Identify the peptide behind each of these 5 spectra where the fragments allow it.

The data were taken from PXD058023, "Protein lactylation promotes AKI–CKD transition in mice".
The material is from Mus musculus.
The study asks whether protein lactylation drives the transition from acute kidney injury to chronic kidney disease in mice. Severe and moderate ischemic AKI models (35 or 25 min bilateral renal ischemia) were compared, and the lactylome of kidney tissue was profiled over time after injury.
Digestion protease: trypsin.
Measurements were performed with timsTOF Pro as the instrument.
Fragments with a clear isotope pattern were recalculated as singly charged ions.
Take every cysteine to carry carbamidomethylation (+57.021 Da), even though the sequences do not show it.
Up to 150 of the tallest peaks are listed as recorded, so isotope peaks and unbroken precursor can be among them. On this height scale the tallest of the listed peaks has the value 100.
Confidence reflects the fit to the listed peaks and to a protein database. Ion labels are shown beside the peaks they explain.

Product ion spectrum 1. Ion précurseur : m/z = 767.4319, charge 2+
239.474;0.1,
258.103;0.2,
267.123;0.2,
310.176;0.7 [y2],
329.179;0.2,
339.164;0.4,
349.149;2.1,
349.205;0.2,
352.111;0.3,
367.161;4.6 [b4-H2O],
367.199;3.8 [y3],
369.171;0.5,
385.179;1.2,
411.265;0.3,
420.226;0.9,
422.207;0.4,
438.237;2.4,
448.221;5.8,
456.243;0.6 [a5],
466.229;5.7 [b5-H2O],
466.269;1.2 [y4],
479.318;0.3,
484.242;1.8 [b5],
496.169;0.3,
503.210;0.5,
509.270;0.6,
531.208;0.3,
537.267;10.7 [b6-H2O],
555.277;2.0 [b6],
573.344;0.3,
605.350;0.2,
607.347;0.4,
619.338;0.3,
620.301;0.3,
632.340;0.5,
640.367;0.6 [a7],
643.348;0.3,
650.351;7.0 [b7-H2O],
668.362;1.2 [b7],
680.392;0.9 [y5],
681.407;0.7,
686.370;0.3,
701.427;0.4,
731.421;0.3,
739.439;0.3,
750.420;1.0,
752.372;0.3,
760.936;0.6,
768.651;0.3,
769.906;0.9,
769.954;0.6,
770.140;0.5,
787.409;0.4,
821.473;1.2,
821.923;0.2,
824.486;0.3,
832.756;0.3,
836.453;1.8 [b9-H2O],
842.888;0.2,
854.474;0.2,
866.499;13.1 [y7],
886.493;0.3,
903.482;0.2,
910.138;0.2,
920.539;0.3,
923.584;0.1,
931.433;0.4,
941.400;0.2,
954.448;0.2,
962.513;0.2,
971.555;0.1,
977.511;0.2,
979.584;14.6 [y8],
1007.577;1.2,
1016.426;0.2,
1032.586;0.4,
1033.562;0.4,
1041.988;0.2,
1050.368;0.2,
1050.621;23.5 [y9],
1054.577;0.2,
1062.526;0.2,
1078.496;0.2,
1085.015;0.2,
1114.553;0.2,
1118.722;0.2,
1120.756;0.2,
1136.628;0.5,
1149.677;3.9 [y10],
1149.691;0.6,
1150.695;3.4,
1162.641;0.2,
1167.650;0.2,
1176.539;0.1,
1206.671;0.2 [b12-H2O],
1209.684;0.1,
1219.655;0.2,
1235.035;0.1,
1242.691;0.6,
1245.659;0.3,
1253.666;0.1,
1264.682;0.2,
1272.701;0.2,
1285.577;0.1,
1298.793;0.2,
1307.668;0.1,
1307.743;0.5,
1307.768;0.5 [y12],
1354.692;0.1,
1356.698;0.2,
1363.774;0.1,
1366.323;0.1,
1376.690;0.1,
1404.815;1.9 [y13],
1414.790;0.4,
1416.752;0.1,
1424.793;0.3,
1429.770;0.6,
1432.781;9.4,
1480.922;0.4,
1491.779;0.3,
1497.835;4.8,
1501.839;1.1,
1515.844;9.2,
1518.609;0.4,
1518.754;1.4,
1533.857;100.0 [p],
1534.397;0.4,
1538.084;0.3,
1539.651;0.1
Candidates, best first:
* EPGTVALVSK(hib)VGYK, highly likely
Modifications: hydroxyisobutyrylation on K10
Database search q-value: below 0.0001

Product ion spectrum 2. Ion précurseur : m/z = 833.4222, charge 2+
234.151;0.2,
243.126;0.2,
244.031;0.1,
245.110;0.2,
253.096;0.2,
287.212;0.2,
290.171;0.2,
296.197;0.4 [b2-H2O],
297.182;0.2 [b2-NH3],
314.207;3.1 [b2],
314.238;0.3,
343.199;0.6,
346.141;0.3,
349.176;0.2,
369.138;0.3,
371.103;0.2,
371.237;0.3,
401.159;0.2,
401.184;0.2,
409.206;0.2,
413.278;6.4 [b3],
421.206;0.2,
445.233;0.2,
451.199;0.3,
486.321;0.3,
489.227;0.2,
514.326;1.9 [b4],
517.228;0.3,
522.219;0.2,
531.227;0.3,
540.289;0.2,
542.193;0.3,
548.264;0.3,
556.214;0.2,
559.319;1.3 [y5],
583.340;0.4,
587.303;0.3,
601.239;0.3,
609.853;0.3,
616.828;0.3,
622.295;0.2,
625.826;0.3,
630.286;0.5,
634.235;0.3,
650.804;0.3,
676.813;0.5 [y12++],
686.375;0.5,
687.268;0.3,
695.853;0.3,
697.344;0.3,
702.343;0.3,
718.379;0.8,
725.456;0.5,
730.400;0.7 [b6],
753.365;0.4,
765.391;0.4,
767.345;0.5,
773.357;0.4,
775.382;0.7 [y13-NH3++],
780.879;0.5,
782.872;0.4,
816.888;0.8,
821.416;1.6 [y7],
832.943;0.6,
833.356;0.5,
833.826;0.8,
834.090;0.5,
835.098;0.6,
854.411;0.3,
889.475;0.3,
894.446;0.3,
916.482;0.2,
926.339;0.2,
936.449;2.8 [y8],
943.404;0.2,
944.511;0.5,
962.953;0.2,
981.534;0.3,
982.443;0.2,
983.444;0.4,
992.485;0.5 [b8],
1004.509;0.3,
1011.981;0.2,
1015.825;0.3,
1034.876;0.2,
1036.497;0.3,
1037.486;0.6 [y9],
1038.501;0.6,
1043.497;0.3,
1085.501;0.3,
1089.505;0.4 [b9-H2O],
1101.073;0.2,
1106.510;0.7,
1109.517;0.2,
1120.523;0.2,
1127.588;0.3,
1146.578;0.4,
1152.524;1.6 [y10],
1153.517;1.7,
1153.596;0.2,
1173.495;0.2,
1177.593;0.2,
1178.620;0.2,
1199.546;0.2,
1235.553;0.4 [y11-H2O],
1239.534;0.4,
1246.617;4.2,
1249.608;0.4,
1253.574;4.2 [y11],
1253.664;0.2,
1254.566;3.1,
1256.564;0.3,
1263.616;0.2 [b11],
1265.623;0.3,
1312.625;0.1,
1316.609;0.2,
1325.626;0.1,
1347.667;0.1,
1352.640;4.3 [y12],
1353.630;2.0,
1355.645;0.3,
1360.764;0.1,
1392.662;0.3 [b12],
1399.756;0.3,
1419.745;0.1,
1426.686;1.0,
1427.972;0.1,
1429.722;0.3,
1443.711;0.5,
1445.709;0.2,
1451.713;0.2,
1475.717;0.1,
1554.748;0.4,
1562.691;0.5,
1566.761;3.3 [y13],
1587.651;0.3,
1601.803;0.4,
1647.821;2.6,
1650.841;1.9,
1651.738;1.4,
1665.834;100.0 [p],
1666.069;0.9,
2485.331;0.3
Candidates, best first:
* VK(hib)VTDTDFDGVEVR, highly likely
Modifications: hydroxyisobutyrylation on K2
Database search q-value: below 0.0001

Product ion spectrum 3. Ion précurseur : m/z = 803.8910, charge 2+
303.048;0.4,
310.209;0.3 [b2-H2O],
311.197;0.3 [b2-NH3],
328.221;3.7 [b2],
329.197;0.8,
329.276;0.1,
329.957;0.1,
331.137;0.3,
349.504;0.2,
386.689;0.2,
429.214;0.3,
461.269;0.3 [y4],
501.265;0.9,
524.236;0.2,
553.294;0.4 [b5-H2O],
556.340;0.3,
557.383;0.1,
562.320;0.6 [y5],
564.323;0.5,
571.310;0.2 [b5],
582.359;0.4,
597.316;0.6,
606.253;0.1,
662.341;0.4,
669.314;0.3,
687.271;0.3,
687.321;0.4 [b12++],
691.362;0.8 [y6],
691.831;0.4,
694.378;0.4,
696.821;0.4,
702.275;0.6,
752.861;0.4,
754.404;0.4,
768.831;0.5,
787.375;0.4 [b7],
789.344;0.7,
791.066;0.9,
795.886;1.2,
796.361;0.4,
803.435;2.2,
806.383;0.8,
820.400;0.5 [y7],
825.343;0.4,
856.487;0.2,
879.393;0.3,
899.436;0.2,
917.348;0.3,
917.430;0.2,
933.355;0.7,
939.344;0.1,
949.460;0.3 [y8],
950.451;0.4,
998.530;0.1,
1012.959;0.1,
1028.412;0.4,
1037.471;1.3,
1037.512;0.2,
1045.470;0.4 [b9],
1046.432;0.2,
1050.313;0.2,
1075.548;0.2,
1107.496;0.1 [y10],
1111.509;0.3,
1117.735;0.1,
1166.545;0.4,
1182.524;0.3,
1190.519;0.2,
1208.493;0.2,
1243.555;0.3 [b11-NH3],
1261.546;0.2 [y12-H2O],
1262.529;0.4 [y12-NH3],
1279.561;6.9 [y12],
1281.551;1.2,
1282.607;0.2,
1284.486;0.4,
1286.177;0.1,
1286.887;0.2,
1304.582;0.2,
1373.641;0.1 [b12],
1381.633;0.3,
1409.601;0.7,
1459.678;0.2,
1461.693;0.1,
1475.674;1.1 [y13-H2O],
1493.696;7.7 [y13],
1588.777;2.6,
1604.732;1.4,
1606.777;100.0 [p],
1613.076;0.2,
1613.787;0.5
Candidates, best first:
* LK(hib)DGASEEETNLSK, about even

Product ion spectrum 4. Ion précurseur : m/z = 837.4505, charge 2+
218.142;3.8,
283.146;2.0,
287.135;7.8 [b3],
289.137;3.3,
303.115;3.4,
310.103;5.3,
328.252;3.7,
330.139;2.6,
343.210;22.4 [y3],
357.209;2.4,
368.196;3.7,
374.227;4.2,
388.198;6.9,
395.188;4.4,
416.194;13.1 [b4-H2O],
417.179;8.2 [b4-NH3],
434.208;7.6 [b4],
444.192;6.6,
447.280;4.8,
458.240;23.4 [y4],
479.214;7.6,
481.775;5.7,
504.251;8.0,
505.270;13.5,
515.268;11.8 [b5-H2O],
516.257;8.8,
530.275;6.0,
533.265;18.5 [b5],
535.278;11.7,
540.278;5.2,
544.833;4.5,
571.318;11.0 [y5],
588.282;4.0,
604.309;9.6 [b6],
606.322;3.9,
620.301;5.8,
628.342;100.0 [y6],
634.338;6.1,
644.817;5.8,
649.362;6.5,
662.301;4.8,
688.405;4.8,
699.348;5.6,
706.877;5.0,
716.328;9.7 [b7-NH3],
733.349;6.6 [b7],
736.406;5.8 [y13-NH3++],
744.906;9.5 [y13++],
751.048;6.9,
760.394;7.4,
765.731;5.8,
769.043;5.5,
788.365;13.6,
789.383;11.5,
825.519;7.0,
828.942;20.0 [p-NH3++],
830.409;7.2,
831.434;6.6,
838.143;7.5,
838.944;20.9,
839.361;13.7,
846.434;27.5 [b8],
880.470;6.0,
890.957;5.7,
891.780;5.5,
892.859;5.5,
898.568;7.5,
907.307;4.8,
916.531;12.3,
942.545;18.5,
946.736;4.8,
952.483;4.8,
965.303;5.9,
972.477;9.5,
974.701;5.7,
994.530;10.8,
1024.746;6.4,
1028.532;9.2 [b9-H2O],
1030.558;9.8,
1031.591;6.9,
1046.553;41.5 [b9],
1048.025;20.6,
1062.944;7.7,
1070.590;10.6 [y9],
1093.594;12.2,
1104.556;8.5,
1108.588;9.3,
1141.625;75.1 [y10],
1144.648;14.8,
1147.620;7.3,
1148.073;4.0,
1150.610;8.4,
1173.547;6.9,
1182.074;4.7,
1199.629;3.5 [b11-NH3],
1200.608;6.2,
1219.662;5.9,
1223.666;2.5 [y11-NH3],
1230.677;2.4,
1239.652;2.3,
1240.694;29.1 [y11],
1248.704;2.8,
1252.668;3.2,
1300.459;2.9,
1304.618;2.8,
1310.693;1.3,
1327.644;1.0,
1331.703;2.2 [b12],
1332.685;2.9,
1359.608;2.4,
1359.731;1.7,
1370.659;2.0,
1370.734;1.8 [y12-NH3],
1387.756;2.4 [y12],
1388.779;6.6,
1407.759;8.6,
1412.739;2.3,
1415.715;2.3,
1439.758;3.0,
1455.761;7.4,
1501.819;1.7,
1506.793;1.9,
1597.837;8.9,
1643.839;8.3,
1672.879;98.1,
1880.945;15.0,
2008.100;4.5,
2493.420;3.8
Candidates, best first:
* ANTFVAELK(lac)GLDPAR, more likely than not

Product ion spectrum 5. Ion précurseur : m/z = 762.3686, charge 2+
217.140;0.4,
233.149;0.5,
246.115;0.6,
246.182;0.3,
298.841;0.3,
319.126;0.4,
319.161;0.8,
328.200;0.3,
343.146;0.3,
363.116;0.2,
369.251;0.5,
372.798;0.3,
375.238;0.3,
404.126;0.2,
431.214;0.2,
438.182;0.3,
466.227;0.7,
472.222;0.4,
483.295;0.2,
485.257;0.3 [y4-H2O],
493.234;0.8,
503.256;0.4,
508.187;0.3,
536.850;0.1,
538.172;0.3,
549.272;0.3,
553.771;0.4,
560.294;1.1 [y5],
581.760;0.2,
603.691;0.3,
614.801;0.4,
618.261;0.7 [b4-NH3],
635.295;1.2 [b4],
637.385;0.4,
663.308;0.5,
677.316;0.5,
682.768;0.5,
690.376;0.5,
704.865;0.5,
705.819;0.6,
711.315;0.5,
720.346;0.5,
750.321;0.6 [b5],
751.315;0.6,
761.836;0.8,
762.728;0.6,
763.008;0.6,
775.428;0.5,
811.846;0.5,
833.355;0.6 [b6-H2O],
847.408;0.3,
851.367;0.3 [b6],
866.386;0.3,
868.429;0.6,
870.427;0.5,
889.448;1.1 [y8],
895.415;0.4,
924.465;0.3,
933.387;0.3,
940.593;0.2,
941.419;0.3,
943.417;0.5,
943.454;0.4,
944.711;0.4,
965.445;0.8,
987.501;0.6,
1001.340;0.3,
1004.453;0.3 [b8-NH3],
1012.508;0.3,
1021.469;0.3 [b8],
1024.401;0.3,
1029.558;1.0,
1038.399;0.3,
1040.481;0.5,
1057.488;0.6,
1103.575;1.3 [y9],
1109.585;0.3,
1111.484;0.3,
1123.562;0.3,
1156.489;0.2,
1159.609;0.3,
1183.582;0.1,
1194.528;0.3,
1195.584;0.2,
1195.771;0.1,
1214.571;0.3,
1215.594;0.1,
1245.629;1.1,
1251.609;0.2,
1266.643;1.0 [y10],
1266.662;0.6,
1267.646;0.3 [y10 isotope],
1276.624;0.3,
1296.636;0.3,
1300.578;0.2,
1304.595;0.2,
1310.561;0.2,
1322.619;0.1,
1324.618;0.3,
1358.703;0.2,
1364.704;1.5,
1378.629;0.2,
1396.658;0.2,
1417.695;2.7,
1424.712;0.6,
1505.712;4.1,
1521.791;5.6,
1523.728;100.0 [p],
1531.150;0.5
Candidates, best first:
* CPYK(hib)DTLGPMQK, about even